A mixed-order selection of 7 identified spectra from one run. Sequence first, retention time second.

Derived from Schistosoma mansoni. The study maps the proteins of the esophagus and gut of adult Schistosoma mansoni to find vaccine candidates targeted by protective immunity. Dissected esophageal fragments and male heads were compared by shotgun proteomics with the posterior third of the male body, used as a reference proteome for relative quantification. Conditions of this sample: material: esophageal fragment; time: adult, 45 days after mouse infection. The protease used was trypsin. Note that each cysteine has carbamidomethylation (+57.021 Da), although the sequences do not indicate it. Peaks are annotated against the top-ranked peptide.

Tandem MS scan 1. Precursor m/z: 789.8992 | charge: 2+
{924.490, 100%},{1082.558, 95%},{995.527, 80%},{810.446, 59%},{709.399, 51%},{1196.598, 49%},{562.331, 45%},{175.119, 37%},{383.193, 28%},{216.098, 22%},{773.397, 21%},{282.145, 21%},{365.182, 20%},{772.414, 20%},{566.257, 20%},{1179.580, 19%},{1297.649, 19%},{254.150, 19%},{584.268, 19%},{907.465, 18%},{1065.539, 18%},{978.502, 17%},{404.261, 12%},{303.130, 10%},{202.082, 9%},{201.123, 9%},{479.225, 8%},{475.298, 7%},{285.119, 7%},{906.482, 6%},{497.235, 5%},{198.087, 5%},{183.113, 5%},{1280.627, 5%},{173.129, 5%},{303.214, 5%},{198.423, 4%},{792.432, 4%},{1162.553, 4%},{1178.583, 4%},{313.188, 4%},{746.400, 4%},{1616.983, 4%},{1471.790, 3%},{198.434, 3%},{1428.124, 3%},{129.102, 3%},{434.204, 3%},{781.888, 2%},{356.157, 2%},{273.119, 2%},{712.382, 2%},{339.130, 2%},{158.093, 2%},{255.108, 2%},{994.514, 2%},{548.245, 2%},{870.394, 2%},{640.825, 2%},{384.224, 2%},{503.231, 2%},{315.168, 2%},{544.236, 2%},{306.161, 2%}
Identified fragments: 175.119 is y1+ +R | 303.214 is y2+ +K | 404.261 is y3+ +T | 475.298 is y4+ +A | 562.331 is y5+ +S | 709.399 is y6+ +F | 810.446 is y7+ +T | 924.490 is y8+ +N | 995.527 is y9+ +A | 1082.558 is y10+ +S | 1196.598 is y11+ +N | 1297.649 is y12+ +T | 282.145 is b3+ +(pyro)-QAV | 383.193 is b4+ +T | 497.235 is b5+ +N | 584.268 is b6+ +S | 870.394 is b9+ +ANT | 158.093 is y1-NH3+ | 792.432 is y7-H2O+ | 906.482 is y8-H2O+ | 907.465 is y8-NH3+ | 978.502 is y9-NH3+ | 1065.539 is y10-NH3+ | 1178.583 is y11-H2O+ | 1179.580 is y11-NH3+ | 1280.627 is y12-NH3+ | 365.182 is b4-H2O+ | 479.225 is b5-H2O+ | 566.257 is b6-H2O+ | 254.150 is a3+ | 173.129 is int(VT-CO) | 183.113 is int(VT-H2O) | 198.087 is int(TN-H2O) | 201.123 is int(VT) | 202.082 is int(NS) | 216.098 is int(TN) | 255.108 is int(NSA-H2O) | 273.119 is int(NSA) | 285.119 is int(TNS-H2O) | 303.130 is int(TNS) | 315.168 is int(VTN) | 434.204 is int(ANTF)
Sequences that fit:
1. (pyro)-QAVTNSANTFSATKR 99%
Eluted at 33.5 min

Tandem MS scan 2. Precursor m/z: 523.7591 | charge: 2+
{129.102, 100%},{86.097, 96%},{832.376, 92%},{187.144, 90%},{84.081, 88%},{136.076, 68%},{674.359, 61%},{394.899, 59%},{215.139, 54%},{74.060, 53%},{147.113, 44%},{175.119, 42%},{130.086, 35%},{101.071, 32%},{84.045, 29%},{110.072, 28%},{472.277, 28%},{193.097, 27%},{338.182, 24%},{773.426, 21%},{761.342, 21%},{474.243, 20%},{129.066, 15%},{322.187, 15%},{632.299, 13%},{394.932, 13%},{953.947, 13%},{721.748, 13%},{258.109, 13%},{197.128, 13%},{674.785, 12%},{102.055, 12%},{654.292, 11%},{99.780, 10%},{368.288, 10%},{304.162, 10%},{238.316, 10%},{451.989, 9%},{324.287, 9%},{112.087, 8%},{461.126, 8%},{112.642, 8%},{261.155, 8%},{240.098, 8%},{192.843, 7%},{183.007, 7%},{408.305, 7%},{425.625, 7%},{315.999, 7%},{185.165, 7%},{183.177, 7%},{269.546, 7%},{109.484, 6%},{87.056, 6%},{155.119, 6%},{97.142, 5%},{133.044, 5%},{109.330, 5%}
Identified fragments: 175.119 is y1+ +R | 304.162 is y2+ +E | 632.299 is y5+ +QAE | 761.342 is y6+ +E | 832.376 is y7+ +A | 215.139 is b2+ +TL | 197.128 is b2-H2O+ | 74.060 is a1+ | 187.144 is a2+ | 84.045 is Imm-E-H2O | 86.097 is Imm-L/I | 101.071 is Imm-Q | 102.055 is Imm-E | 112.087 is Imm-R-NH3
Sequences that fit:
1. TLAEQAEER 99%
Eluted at 23.3 min

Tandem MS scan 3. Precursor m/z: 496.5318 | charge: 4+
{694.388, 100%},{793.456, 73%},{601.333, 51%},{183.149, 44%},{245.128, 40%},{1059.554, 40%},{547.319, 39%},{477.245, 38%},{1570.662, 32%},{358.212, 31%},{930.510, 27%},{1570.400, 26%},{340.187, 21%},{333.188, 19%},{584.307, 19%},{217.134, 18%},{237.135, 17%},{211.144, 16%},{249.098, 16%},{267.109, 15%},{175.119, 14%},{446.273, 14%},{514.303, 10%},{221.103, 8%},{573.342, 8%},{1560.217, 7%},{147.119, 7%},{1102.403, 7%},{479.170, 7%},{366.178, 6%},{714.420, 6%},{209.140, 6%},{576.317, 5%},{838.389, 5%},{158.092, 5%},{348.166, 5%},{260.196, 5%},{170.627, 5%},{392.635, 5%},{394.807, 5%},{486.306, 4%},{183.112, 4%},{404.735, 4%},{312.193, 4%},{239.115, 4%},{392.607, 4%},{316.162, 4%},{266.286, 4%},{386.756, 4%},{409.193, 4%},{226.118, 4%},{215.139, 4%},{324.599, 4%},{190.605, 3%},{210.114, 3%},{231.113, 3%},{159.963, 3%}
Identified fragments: 175.119 is y1+ +R | 333.188 is y3+ +TG | 446.273 is y4+ +I | 547.319 is y5+ +T | 694.388 is y6+ +F | 793.456 is y7+ +V | 930.510 is y8+ +H | 1059.554 is y9+ +E | 601.333 is b5+ | 714.420 is b6+ +L | 158.092 is y1-NH3+ | 316.162 is y3-NH3+ | 226.118 is b2-H2O+ | 584.307 is b5-NH3+ | 573.342 is a5+ | 183.149 is int(LP-CO) | 209.140 is int(HV-CO) | 211.144 is int(LP) | 215.139 is int(TI) | 217.134 is int(PF-CO) | 237.135 is int(HV) | 239.115 is int(EH-CO) | 245.128 is int(PF) | 249.098 is int(EH-H2O) | 267.109 is int(EH) | 340.187 is int(PIE) | 348.166 is int(EHV-H2O) | 358.212 is int(PFL) | 366.178 is int(EHV) | 477.245 is int(PIEH) | 486.306 is int(KPFL) | 576.317 is int(PIEHV)
Sequences that fit:
1. DKPFLLPIEHVFTITGR 99%
Eluted at 68.7 min

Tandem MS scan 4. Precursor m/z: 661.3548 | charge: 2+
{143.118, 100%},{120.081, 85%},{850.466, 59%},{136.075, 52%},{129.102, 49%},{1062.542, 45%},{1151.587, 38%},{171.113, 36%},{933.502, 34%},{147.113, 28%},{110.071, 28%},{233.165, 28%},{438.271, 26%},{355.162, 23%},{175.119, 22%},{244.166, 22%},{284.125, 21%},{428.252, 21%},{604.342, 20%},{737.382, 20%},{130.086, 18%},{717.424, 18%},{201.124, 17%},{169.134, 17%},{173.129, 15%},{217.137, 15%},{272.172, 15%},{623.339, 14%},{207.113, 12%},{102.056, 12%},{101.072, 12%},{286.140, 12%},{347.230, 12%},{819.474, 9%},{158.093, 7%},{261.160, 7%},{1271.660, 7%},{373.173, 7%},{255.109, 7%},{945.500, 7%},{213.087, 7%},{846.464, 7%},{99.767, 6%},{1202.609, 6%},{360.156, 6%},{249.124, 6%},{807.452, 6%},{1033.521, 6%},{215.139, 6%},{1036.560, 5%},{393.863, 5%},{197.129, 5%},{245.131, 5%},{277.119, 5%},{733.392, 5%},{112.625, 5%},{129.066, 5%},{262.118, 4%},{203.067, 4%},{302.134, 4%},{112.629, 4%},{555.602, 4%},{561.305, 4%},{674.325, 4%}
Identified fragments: 147.113 is y1+ +K | 347.230 is y3+ +TV | 623.339 is y5+ +FE | 737.382 is y6+ +N | 850.466 is y7+ +L | 1036.560 is y9+ +SV | 1151.587 is y10+ +D | 171.113 is b2+ +AV | 286.140 is b3+ +D | 373.173 is b4+ +S | 129.102 is y1-H2O+ | 130.086 is y1-NH3+ | 355.162 is b4-H2O+ | 143.118 is a2+ | 173.129 is int(TV-CO) | 201.124 is int(TV) | 203.067 is int(DS) | 249.124 is int(FE-CO) | 262.118 is int(NF) | 277.119 is int(FE) | 284.125 is int(VDS-H2O) | 302.134 is int(VDS) | 102.056 is Imm-E | 120.081 is Imm-F
Sequences that fit:
1. AVDSVLNFETVK 99%
Eluted at 53.4 min

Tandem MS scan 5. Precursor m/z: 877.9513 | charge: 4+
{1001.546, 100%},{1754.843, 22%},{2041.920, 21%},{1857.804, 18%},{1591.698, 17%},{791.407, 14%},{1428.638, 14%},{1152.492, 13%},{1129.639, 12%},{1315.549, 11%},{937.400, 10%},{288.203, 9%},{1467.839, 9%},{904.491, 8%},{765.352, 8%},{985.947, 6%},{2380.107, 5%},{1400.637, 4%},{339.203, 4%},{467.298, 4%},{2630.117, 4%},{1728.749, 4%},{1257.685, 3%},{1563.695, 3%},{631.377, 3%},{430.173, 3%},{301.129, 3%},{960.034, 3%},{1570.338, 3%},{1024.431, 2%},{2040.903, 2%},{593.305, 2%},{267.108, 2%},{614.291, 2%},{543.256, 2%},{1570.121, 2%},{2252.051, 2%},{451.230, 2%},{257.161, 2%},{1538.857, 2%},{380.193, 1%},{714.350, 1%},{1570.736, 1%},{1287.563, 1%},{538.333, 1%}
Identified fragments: 288.203 is y2+ +IR | 631.377 is y5+ +TLE | 791.407 is y6+ +C | 904.491 is y7+ +L | 1001.546 is y8+ +P | 1129.639 is y9+ +K | 1467.839 is y12+ +PIQ | 593.305 is b5+ | 765.352 is b7+ +GD | 937.400 is b9+ +GD | 1024.431 is b10+ +S | 1152.492 is b11+ +Q | 1315.549 is b12+ +Y | 1428.638 is b13+ +I | 1591.698 is b14+ +Y | 1728.749 is b15+ +H | 1857.804 is b16+ +E | 985.947 is b17++ +I | 2041.920 is b18+ +A | 2252.051 is b20+ +PI | 2380.107 is b21+ +Q | 1287.563 is a12+ | 1400.637 is a13+ | 257.161 is int(QK) | 267.108 is int(HE) | 301.129 is int(YH) | 339.203 is int(PIQ) | 380.193 is int(HEI) | 430.173 is int(YHE) | 451.230 is int(HEIA) | 467.298 is int(PIQK) | 543.256 is int(IYHE) | 714.350 is int(PLCTLE)
Sequences that fit:
1. (pyro)-QPIRDGDGDSQYIYHEIAPIQKPLCTLEIR 90%
Eluted at 63.0 min

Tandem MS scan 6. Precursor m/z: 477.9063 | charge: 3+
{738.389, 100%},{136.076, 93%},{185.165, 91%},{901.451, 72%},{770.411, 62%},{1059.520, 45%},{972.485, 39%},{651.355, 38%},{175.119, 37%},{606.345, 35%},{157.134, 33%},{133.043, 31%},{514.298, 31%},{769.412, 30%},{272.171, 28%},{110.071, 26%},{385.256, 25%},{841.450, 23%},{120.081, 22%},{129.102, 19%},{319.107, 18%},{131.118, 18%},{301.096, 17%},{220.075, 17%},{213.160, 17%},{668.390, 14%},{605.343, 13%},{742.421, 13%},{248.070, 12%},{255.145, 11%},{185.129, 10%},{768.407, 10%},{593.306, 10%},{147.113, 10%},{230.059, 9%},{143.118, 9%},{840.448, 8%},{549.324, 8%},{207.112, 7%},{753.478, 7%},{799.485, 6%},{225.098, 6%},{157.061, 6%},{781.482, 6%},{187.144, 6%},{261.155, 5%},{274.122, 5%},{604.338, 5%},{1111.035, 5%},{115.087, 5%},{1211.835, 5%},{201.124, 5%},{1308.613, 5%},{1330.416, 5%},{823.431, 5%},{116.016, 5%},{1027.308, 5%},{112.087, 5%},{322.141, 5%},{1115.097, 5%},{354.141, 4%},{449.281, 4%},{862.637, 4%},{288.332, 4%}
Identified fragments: 175.119 is y1+ +R | 272.171 is y2+ +P | 385.256 is y3+ +L | 514.298 is y4+ +E | 651.355 is y5+ +H | 738.389 is y6+ +S | 901.451 is y7+ +Y | 972.485 is y8+ +A | 1059.520 is y9+ +S | 213.160 is b2+ +VL | 255.145 is y2-NH3+ | 185.165 is a2+ | 220.075 is int(CS-CO) | 225.098 is int(SH) | 230.059 is int(CS-H2O) | 248.070 is int(CS) | 274.122 is int(LC) | 301.096 is int(CSA-H2O) | 319.107 is int(CSA) | 322.141 is int(SAY) | 354.141 is int(SHE) | 110.071 is Imm-H | 112.087 is Imm-R-NH3 | 133.043 is Imm-C(cam) | 136.076 is Imm-Y
Sequences that fit:
1. VLCSAYSHELPR 99%
Eluted at 34.4 min

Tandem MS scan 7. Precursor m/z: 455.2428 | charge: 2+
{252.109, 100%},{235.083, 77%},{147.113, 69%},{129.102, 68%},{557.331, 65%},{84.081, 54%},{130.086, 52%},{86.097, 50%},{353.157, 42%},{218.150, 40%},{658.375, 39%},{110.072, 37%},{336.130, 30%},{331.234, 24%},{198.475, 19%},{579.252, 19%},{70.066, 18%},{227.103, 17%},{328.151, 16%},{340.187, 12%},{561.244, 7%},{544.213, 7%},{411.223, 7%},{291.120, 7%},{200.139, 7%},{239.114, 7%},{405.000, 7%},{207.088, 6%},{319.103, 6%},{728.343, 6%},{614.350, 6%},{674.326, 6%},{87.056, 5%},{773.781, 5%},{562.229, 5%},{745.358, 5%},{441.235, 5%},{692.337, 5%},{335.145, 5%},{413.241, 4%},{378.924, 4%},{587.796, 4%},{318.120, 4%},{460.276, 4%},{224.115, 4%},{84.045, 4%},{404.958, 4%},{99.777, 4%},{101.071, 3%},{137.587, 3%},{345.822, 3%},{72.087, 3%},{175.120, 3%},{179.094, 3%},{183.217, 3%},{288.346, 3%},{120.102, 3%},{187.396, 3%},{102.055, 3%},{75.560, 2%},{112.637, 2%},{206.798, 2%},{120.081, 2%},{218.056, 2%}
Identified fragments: 147.113 is y1+ +K | 218.150 is y2+ +A | 331.234 is y3+ +I | 460.276 is y4+ +E | 557.331 is y5+ +P | 658.375 is y6+ +T | 252.109 is b2+ +NH | 353.157 is b3+ +T | 579.252 is b5+ +PE | 692.337 is b6+ +I | 129.102 is y1-H2O+ | 130.086 is y1-NH3+ | 200.139 is y2-H2O+ | 235.083 is b2-NH3+ | 335.145 is b3-H2O+ | 336.130 is b3-NH3+ | 561.244 is b5-H2O+ | 562.229 is b5-NH3+ | 674.326 is b6-H2O+ | 745.358 is b7-H2O+ | 87.056 is a1+ | 224.115 is a2+ | 227.103 is int(PE) | 239.114 is int(HT) | 328.151 is int(TPE) | 340.187 is int(PEI) | 411.223 is int(PEIA) | 441.235 is int(TPEI) | 70.066 is Imm-P | 84.045 is Imm-E-H2O | 84.081 is Imm-K-NH3 | 86.097 is Imm-L/I | 102.055 is Imm-E | 110.072 is Imm-H
Sequences that fit:
1. NHTPEIAK 99%
Eluted at 16.9 min